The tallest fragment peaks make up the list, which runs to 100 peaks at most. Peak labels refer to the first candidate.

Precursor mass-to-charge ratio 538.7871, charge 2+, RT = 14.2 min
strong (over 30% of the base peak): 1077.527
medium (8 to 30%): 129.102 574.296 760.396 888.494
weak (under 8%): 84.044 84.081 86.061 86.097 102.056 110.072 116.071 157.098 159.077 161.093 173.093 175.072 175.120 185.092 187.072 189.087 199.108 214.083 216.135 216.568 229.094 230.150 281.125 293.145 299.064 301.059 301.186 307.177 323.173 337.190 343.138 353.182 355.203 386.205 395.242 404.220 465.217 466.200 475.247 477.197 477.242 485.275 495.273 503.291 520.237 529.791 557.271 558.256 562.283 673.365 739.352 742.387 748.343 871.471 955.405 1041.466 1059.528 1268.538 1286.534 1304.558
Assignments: y1 +R 175.120; y4 +NST 477.242; y5 +P 574.296; y6 +V 673.365; y6(2+) 337.190; y7 +S 760.396; y8 +K 888.494; y9(2+) +T 495.273; b2 +ST 189.087; b4 +KS 404.220; b5 +V 503.291; y5-NH3 557.271; y7-H2O 742.387; y8-NH3 871.471; b4-H2O 386.205; b5-H2O 485.275; a2 161.093; precursor-H2O(2+) 529.791; immonium K-NH3 84.081
ID: STKSVPNSTR
Posterior probability: 0.99
Lower-ranked matches: none found
PTMs: none; Calculated mass: 1075.5622 Da; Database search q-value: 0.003; Protein: Centromere protein C (CENPC, Q03188); Location: 55-64

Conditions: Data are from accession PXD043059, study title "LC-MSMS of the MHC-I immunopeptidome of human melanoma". Sample from Homo sapiens. No protease was used to prepare these peptides. The mass spectrometer used for acquisition was orbitrap.